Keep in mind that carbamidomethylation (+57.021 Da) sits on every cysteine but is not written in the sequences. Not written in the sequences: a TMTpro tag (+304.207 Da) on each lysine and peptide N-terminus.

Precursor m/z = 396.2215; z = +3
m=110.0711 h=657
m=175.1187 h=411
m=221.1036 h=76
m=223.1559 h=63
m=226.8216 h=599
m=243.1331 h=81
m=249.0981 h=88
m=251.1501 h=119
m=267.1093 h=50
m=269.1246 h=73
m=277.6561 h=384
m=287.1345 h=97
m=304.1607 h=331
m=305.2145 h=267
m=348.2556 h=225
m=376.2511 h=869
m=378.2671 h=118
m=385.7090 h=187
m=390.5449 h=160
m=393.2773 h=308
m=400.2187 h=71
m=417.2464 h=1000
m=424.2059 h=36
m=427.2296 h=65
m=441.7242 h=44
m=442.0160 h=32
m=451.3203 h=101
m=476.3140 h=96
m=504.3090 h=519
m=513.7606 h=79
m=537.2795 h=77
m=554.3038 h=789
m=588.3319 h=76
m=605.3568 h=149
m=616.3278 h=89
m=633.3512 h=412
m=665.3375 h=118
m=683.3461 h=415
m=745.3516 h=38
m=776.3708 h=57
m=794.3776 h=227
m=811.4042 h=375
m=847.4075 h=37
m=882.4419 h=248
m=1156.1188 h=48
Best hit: AQEHLER, probability 99%
Mass error: -0.0 ppm; Matched intensity: 80%; Cleavages seen: 6 of 6; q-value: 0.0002; Observed mass: 1185.643 Da; Residues whose order the peaks leave open: none
Peak labels: 417.2464 = y3, 376.2511 = b1, 554.3038 = y4, 110.0711 = Imm-H, 504.3090 = b2, 683.3461 = y5, 633.3512 = b3, 175.1187 = y1, 277.6561 = y4^2+, 811.4042 = y6, 304.1607 = y2, 305.2145 = intact tag, 794.3776 = y6-NH3, 348.2556 = a1, 385.7090 = b4^2+, 390.5449 = precursor-NH3^3+, 605.3568 = a3, 251.1501 = int(HL), 665.3375 = y5-H2O, 287.1345 = y2-NH3, 476.3140 = a2, 616.3278 = b3-NH3, 249.0981 = int(EH-H2O), 243.1331 = int(LE), 537.2795 = y4-NH3, 400.2187 = y3-NH3, 223.1559 = int(HL-CO), 267.1093 = int(EH)

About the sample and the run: Protease for the digest: trypsin. What were the spectra measured on? Orbitrap Fusion Lumos.